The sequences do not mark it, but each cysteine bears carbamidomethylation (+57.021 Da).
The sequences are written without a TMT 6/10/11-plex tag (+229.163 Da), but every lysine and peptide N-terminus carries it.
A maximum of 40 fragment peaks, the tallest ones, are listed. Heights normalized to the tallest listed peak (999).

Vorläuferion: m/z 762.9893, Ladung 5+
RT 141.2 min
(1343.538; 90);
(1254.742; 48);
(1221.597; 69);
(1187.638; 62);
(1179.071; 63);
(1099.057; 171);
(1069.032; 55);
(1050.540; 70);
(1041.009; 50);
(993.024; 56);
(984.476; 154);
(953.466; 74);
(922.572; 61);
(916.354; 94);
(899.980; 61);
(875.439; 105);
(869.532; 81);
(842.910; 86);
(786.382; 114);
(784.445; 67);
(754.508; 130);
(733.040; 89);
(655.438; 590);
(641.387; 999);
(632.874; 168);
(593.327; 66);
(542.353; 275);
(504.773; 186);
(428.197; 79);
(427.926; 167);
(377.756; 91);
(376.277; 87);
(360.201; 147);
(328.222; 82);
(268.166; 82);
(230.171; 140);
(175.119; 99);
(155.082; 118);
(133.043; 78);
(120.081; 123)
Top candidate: ALGALVDSCAPGLCPDWESWDPRKPVDNAR (prob. 0.90)
PTMs: only the fixed ones
Molecular formula: C161[13C]8H262N44[15N]2O50S2
Calculated monoisotopic mass: 3809.9023 Da
Cleavages seen: 13 of 29
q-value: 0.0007
Protein match: Calponin-homology (CH) domain-containing protein (FLNB, A0ABI7YC43)
Protein positions: 170-199
Order not shown by the fragments: A1-A4, S8-A10, P11-L13, E18-D21, P22-D27, N28-A29
Assignments:
| m/z | ion |
|---|---|
| 175.119 | y_1 |
| 360.201 | y_3 |
| 641.387 | y_9++ |
| 427.926 | y_9+++ |
| 899.980 | y_13++ |
| 993.024 | y_14++ |
| 1050.540 | y_15++ |
| 1099.057 | y_16++ |
| 733.040 | y_16+++ |
| 1179.071 | y_17++ |
| 786.382 | y_17+++ |
| 875.439 | y_20+++ |
| 542.353 | b_4 |
| 655.438 | b_5 |
| 754.508 | b_6 |
| 869.532 | b_7 |
| 1187.638 | b_10 |
| 632.874 | y_9-NH3++ |
| 155.082 | int. PG |
| 268.166 | int. PGL |
| 428.197 | int. PGLC |
| 922.572 | int. PRKPVD |
| 133.043 | imm C(cam) |
| 230.171 | cleaved tag |

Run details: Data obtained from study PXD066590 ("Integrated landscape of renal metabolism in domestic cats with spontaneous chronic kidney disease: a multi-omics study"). Sample origin: Felis catus. Conditions of this sample: material: kidney medulla. The proteins were cleaved with trypsin. Acquisition was done on Orbitrap Fusion Lumos.